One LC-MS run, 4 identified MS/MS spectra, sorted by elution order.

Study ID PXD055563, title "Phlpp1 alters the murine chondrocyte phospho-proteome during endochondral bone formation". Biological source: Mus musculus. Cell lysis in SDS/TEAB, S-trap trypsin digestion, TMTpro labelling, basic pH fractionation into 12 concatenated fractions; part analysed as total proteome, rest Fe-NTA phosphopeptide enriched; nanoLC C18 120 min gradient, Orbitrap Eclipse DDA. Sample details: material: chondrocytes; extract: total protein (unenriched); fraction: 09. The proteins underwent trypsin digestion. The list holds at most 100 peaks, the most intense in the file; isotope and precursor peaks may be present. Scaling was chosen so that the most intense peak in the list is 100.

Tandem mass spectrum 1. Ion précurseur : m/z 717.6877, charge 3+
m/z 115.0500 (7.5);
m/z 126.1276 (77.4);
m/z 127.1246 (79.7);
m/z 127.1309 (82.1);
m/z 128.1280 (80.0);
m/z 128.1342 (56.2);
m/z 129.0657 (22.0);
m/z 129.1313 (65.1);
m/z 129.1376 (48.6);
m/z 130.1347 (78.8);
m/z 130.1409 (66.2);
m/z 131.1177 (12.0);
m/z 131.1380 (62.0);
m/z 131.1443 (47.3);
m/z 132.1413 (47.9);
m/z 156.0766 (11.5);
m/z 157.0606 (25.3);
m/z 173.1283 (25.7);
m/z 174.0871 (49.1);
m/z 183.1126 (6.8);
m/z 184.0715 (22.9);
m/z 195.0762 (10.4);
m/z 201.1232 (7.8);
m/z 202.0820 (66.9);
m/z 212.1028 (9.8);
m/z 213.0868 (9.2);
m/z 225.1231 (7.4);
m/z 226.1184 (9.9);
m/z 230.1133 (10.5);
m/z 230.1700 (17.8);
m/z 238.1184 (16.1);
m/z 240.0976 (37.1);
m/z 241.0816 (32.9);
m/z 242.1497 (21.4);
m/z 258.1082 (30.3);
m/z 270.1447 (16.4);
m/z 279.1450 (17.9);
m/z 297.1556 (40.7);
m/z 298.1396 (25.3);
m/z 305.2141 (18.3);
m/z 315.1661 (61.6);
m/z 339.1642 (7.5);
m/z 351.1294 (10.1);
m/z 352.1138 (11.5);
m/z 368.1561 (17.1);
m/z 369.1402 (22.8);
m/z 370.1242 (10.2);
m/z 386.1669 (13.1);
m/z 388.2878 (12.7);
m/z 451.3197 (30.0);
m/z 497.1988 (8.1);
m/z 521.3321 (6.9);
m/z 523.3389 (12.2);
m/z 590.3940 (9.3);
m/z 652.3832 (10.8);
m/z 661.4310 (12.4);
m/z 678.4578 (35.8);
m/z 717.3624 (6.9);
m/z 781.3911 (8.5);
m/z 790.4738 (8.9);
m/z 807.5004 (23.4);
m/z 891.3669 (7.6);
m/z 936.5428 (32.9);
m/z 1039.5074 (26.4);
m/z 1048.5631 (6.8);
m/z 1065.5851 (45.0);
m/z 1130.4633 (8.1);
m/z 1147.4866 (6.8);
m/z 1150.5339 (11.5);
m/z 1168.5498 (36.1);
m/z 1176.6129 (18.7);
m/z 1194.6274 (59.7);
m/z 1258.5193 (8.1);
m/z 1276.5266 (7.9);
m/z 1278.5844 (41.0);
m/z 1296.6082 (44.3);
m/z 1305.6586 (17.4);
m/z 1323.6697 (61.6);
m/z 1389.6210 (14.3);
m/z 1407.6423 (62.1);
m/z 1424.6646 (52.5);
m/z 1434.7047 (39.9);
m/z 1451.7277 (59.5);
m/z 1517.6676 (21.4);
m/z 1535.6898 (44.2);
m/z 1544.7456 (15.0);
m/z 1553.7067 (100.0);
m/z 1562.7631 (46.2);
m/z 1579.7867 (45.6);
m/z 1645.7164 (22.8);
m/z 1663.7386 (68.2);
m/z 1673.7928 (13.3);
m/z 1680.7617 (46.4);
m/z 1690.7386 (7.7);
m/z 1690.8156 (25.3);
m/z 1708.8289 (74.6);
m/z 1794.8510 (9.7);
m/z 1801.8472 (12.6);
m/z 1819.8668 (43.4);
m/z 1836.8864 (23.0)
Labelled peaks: 451.3197 y_1 +K(tmtpro), 678.4578 y_3 +AR, 807.5004 y_4 +E, 936.5428 y_5 +E, 1065.5851 y_6 +E, 1194.6274 y_7 +E, 1323.6697 y_8 +E, 1451.7277 y_9 +Q, 1579.7867 y_10 +Q, 1708.8289 y_11 +E, 1836.8864 y_12 +Q, 202.0820 b_2 +NS, 315.1661 b_3 +L, 590.3940 y_2-NH3, 661.4310 y_3-NH3, 790.4738 y_4-NH3, 1048.5631 y_6-NH3, 1176.6129 y_7-H2O, 1305.6586 y_8-H2O, 1434.7047 y_9-NH3, 1562.7631 y_10-NH3, 781.3911 y_10-H2O^2, 1690.8156 y_11-H2O, 1819.8668 y_12-NH3, 184.0715 b_2-H2O, 297.1556 b_3-H2O, 298.1396 b_3-NH3, 174.0871 a_2, 173.1283 int SL-CO, 183.1126 int SL-H2O, 201.1232 int SL, 230.1133 int QE-CO, 240.0976 int QE-H2O, 242.1497 int LQ, 258.1082 int QE, 368.1561 int QEQ-H2O, 386.1669 int QEQ, 305.2141 cleaved tag, 126.1276 tag reporter, 127.1246 tag reporter, 127.1309 tag reporter, 128.1280 tag reporter, 128.1342 tag reporter, 129.1313 tag reporter, 129.1376 tag reporter, 130.1347 tag reporter, 130.1409 tag reporter, 131.1380 tag reporter, 131.1443 tag reporter, 132.1413 tag reporter
Plausible peptides:
1. NSLQEQQEEEEEARK(tmtpro), probability 99%
Backbone bonds with an ion: 12 of 14; Protein match: Myosin-10 (Myh10, Q61879); Residues: 1346-1360

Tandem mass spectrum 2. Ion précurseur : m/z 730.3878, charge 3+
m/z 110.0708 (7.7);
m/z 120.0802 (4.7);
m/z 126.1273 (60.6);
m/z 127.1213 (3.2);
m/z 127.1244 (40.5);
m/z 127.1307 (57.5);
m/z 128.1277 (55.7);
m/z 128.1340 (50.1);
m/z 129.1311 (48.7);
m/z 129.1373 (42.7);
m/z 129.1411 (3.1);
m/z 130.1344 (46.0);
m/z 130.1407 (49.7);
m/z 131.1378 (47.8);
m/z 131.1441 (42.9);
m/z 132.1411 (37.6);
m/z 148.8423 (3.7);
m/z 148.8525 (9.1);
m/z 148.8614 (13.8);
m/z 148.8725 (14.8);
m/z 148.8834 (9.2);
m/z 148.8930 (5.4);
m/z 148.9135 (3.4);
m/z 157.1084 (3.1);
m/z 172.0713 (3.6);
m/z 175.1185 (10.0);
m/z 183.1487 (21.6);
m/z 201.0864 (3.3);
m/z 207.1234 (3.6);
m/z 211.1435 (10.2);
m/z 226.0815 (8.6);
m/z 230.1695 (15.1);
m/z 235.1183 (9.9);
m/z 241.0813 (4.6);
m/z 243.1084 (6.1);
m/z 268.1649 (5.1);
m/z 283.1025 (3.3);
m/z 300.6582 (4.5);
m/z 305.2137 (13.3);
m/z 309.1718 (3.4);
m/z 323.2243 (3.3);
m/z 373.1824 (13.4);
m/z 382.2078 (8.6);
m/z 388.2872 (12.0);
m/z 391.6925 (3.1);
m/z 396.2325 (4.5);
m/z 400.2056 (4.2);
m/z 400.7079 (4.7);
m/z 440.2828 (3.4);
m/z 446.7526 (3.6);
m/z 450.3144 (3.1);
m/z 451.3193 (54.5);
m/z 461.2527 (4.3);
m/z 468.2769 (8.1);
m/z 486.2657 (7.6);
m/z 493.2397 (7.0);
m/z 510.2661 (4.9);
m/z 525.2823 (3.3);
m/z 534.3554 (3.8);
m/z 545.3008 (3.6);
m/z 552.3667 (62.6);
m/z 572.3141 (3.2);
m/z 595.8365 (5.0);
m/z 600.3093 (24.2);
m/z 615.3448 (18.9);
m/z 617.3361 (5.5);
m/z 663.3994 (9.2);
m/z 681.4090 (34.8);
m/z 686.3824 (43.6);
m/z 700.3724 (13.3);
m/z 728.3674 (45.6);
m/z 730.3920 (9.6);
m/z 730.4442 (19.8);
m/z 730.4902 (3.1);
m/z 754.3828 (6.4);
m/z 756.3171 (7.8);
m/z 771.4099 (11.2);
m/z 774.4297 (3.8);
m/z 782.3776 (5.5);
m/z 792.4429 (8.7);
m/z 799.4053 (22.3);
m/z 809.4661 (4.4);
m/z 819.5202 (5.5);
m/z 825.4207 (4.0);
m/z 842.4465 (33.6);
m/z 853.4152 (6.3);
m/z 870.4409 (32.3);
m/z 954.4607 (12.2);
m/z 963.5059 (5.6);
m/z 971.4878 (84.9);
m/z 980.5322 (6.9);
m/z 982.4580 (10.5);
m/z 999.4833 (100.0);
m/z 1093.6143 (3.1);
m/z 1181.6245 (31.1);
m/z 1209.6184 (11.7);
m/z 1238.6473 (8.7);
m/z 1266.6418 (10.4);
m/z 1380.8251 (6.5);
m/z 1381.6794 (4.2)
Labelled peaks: 451.3193 y_1 +K(tmtpro), 552.3667 y_2 +T, 681.4090 y_3 +E, 809.4661 y_4 +Q, 980.5322 y_6 +GN, 1093.6143 y_7 +L, 595.8365 y_8^2 +P, 373.1824 b_3 +RSE, 486.2657 b_4 +L, 600.3093 b_5 +N, 300.6582 b_5^2, 728.3674 b_6 +Q, 799.4053 b_7 +A, 400.2056 b_7^2, 870.4409 b_8 +A, 999.4833 b_9 +E, 1209.6184 b_11 +PL, 1266.6418 b_12 +G, 534.3554 y_2-H2O, 663.3994 y_3-H2O, 792.4429 y_4-NH3, 396.2325 y_4-H2O^2, 963.5059 y_6-NH3, 782.3776 b_7-NH3, 391.6925 b_7-NH3^2, 853.4152 b_8-NH3, 982.4580 b_9-NH3, 572.3141 a_5, 700.3724 a_6, 771.4099 a_7, 842.4465 a_8, 971.4878 a_9, 1181.6245 a_11, 1238.6473 a_12, 172.0713 int GN, 183.1487 int PL-CO, 201.0864 int AE, 211.1435 int PL, 243.1084 int NQ, 268.1649 int PLG, 382.2078 int PLGN, 510.2661 int PLGNQ, 305.2137 cleaved tag, 126.1273 tag reporter, 127.1213 tag reporter, 127.1244 tag reporter, 127.1307 tag reporter, 128.1277 tag reporter, 128.1340 tag reporter, 129.1311 tag reporter, 129.1373 tag reporter, 129.1411 tag reporter, 130.1344 tag reporter, 130.1407 tag reporter, 131.1378 tag reporter, 131.1441 tag reporter, 132.1411 tag reporter
Plausible peptides:
1. RSELNQAAEPLGNQETK(tmtpro), probability 99%
Backbone bonds with an ion: 14 of 16; Protein match: U3 small nucleolar RNA-associated protein 14 homolog A (Utp14a, Q640M1); Residues: 431-447

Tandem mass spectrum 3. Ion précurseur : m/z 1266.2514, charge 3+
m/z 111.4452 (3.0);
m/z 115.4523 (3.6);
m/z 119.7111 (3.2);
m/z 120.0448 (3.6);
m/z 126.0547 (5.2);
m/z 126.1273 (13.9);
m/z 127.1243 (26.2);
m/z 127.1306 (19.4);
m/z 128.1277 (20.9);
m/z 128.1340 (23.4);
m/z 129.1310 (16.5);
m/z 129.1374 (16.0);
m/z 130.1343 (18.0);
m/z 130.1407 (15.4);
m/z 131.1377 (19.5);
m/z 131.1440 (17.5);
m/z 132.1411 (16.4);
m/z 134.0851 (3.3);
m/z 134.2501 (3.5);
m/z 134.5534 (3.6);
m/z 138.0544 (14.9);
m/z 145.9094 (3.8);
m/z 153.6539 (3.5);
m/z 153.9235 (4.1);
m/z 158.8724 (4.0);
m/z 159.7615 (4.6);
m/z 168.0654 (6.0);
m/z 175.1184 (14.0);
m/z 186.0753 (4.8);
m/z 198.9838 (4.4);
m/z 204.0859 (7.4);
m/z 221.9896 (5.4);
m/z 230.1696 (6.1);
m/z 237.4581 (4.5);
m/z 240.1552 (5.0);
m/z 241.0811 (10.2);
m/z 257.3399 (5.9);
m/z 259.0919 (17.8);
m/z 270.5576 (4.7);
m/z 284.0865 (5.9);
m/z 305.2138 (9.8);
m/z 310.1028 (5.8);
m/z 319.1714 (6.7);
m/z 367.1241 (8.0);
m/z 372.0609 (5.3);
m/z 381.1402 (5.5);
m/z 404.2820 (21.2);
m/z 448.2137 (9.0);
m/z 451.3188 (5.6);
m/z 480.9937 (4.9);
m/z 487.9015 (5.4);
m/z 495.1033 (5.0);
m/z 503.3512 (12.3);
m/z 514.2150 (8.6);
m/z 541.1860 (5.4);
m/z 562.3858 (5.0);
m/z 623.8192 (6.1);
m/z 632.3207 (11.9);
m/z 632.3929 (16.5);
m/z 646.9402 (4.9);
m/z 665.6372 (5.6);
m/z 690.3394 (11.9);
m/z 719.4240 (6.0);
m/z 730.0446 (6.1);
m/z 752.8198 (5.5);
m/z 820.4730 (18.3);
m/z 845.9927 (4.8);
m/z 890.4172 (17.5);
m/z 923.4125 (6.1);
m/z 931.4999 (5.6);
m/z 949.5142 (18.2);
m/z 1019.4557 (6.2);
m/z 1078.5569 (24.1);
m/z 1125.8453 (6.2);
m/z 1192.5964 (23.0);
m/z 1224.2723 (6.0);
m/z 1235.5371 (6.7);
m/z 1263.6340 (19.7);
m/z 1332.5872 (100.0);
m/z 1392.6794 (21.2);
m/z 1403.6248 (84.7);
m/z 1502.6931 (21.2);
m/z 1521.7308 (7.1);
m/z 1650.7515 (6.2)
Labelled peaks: 175.1184 y_1 +R, 319.1714 y_3 +SG, 448.2137 y_4 +E, 690.3394 y_6 +LE, 890.4172 y_8 +AE, 1019.4557 y_9 +E, 1235.5371 y_11 +SE, 1332.5872 y_12 +P, 1403.6248 y_13 +A, 1502.6931 y_14 +V, 404.2820 b_1 +(tmtpro)-V, 503.3512 b_2 +V, 632.3929 b_3 +E, 719.4240 b_4 +S, 820.4730 b_5 +T, 949.5142 b_6 +E, 1078.5569 b_7 +E, 1192.5964 b_8 +N, 1263.6340 b_9 +A, 1392.6794 b_10 +E, 1521.7308 b_11 +E, 1650.7515 b_12 +E, 931.4999 b_6-H2O, 241.0811 int EE-H2O, 259.0919 int EE, 514.2150 int PSEEA, 305.2138 cleaved tag, 126.1273 tag reporter, 127.1243 tag reporter, 127.1306 tag reporter, 128.1277 tag reporter, 128.1340 tag reporter, 129.1310 tag reporter, 129.1374 tag reporter, 130.1343 tag reporter, 130.1407 tag reporter, 131.1377 tag reporter, 131.1440 tag reporter, 132.1411 tag reporter
Plausible peptides:
1. (tmtpro)-VVESTEENAEEEEGNETLVAPSEEAELEESGR isolated at M+1, probability 98%
Backbone bonds with an ion: 22 of 31; Protein match: TATA element modulatory factor (Tmf1, B9EKI3); Residues: 365-396

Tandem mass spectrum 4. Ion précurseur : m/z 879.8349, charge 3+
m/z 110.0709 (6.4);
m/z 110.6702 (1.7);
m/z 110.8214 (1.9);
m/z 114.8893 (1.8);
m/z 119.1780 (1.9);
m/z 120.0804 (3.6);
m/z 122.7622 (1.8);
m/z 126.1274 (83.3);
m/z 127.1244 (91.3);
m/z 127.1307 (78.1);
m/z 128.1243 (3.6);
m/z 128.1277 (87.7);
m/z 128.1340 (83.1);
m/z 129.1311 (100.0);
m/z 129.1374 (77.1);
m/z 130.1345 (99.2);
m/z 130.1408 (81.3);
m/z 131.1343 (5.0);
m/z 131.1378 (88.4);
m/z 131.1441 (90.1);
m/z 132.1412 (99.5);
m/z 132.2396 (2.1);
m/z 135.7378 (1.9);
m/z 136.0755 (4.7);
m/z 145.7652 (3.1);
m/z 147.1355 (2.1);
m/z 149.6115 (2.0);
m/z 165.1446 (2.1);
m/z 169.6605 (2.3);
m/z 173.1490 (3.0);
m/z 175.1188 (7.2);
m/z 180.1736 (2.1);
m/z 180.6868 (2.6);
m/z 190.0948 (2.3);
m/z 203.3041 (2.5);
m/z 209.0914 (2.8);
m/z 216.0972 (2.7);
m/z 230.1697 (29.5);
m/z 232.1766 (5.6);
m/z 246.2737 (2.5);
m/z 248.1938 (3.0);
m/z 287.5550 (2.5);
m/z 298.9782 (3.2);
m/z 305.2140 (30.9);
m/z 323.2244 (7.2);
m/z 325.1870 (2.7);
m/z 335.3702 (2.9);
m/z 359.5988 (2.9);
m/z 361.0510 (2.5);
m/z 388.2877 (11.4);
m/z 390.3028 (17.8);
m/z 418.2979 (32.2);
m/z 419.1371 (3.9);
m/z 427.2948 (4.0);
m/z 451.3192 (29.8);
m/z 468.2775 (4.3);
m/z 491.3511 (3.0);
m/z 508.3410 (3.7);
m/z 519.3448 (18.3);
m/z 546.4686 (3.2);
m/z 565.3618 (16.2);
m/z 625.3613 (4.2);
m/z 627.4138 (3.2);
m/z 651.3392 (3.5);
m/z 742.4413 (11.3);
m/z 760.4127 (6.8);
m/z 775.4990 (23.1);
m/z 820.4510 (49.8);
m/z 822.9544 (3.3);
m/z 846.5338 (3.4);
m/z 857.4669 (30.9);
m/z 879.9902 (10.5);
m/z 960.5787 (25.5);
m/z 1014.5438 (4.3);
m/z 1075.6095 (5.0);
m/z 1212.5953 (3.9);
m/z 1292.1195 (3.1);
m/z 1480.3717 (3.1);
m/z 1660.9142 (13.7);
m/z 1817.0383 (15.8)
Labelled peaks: 451.3192 y_1 +K(tmtpro), 565.3618 y_2 +N, 775.4990 y_4 +PI, 846.5338 y_5 +A, 960.5787 y_7 +GG, 1075.6095 y_8 +N(deam), 1817.0383 y_12, 418.2979 b_1 +(tmtpro)-I, 519.3448 b_2 +T, 820.4510 b_4 +WD, 390.3028 a_1, 491.3511 a_2, 325.1870 int PIN, 627.4138 int PPK(tmtpro), 742.4413 int DPPK(tmtpro), 760.4127 int PK(tmtpro)DN(deam), 857.4669 int PPK(tmtpro)DN(deam), 305.2140 cleaved tag, 126.1274 tag reporter, 127.1244 tag reporter, 127.1307 tag reporter, 128.1243 tag reporter, 128.1277 tag reporter, 128.1340 tag reporter, 129.1311 tag reporter, 129.1374 tag reporter, 130.1345 tag reporter, 130.1408 tag reporter, 131.1343 tag reporter, 131.1378 tag reporter, 131.1441 tag reporter, 132.1412 tag reporter
Plausible peptides:
1. (tmtpro)-ITWDPPK(tmtpro)DN(deam)GGAPINK(tmtpro) isolated at M+1, probability 90%
Backbone bonds with an ion: 9 of 15; Protein match: Fibronectin type-III domain-containing protein 3A (Fndc3a, Q8BX90); Residues: 583-598